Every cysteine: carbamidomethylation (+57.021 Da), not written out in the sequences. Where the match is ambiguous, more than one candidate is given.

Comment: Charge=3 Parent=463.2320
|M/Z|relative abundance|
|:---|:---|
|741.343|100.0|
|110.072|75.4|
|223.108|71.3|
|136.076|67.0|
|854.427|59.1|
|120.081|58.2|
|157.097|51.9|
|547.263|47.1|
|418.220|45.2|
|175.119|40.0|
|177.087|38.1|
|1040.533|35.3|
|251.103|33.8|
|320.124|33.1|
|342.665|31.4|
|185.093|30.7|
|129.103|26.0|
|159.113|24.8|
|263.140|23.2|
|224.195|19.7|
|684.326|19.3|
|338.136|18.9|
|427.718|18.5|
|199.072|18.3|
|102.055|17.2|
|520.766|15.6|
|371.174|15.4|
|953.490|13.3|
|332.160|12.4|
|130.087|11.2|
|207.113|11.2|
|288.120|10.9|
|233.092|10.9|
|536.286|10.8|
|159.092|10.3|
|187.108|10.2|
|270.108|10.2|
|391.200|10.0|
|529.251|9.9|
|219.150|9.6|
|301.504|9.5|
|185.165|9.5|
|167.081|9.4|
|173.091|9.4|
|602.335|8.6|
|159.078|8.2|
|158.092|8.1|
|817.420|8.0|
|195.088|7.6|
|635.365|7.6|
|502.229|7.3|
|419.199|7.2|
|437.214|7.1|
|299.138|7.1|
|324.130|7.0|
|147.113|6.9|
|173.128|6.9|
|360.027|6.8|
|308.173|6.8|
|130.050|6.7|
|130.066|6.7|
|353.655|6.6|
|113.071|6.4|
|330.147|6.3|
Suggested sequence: PSYSVLGHEGWR (high)
Modified residues: none
Chemical formula: C63H90N18O18
Theoretical neutral mass: 1386.6680 Da
Precursor mass error: +4.4 ppm
Share of listed intensity explained: 71%
Bond coverage: 9 of 11
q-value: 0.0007
Protein's organism: Streptomyces peucetius
Precursor neutral mass: 1386.674 Da
Stretches of unproven order: P1-S2, G10-W11
Ion assignments:
imm. E: 102.055
imm. H: 110.072
imm. Y: 136.076
a2: 157.097
y1-NH3: 158.092
imm. W: 159.092
int. SV-CO: 159.113
b2-H2O: 167.081
y1: 175.119
b2: 185.093
int. SV: 187.108
int. GH: 195.088
int. SY-CO: 223.108
int. SY-H2O: 233.092
int. SY: 251.103
int. LGH: 308.173
int. SYS-H2O: 320.124
int. GHE: 324.130
b3-H2O: 330.147
int. SYS: 338.136
y5++: 342.665
y6++: 371.174
y3: 418.220
y7++: 427.718
int. LGHE: 437.214
y9++: 520.766
y4-H2O: 529.251
y4: 547.263
y5: 684.326
y6: 741.343
y7: 854.427
y8: 953.490
y9: 1040.533

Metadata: Sample source (organism): Streptomyces peucetius subsp. caesius. enzyme=trypsin. Peptides were fragmented with HCD and the spectra were recorded on Q Exactive HF.